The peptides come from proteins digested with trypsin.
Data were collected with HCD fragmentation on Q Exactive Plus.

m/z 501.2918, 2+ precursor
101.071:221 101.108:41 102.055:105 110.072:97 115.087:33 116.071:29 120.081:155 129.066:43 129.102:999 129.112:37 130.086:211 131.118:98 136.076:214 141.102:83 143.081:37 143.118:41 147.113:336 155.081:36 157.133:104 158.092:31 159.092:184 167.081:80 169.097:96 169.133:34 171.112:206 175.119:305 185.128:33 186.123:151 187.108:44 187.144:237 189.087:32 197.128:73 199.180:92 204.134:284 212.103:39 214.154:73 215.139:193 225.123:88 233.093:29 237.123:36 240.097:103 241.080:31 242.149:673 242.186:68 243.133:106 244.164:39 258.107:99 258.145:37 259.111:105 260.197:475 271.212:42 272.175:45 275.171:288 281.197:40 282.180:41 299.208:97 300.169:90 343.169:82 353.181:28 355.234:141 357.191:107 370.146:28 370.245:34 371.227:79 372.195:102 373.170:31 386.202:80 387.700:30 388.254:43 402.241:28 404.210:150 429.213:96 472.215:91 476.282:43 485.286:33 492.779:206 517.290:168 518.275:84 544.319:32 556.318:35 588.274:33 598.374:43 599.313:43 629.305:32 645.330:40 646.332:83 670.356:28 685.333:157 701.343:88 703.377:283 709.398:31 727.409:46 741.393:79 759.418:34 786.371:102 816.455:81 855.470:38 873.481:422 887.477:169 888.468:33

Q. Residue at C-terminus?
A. Lysine, symbol K.

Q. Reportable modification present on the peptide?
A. None to report.

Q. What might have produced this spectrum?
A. KGIWLEAGK
Confidence in the match: secure

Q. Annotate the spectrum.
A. 147.113 y1, 204.134 y2, 275.171 y3, 404.210 y4, 703.377 y6, 816.455 y7, 873.481 y8, 186.123 b2, 299.208 b3, 485.286 b4, 598.374 b5, 727.409 b6, 855.470 b8, 129.102 y1-18, 130.086 y1-17, 187.108 y2-17, 258.145 y3-17, 386.202 y4-18, 169.097 b2-17, 281.197 b3-18, 282.180 b3-17, 709.398 b6-18, 101.108 a1, 271.212 a3, 492.779 p-17(2+), 240.097 EAG-18 internal, 258.107 EAG internal, 357.191 GIW internal, 429.213 WLE internal, 102.055 imm E, 159.092 imm W

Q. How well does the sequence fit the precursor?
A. The mass error is -1.5 ppm, as the calculated m/z is 501.2926.

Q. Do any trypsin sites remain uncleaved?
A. 1 missed, following K1.

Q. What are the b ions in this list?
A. b2, b3, b4, b5, b6 and b8.